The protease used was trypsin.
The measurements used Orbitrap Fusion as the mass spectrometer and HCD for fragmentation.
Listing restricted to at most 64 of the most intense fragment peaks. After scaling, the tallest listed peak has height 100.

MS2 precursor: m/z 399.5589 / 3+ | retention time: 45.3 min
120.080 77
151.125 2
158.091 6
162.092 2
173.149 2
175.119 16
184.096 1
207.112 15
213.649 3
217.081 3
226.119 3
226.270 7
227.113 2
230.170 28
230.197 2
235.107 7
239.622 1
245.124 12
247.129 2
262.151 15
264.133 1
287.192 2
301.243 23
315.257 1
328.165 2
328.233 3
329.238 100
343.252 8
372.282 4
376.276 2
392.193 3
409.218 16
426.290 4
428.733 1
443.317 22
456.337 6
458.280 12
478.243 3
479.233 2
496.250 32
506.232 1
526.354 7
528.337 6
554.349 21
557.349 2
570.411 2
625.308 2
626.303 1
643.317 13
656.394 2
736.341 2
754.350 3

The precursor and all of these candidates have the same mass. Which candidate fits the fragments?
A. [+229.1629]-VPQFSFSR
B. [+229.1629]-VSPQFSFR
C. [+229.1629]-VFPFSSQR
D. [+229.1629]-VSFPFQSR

A, peptide [+229.1629]-VPQFSFSR. A count of matched b and y ions gives 8 for A, 3 for B, 2 for C and 3 for D.

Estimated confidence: 99%
Assigned peaks:
175.119,y1+
262.151,y2+
409.218,y3+
496.250,y4+
643.317,y5+
329.238,b1+
426.290,b2+
554.349,b3+
158.091,y1-NH3+
245.124,y2-NH3+
392.193,y3-NH3+
478.243,y4-H2O+
239.622,y4-H2O++
625.308,y5-H2O+
754.350,y6-NH3+
301.243,a1+
526.354,a3+
207.112,int. FS-CO
226.119,int. PQ
235.107,int. FS
120.080,immonium F
230.170,tag ion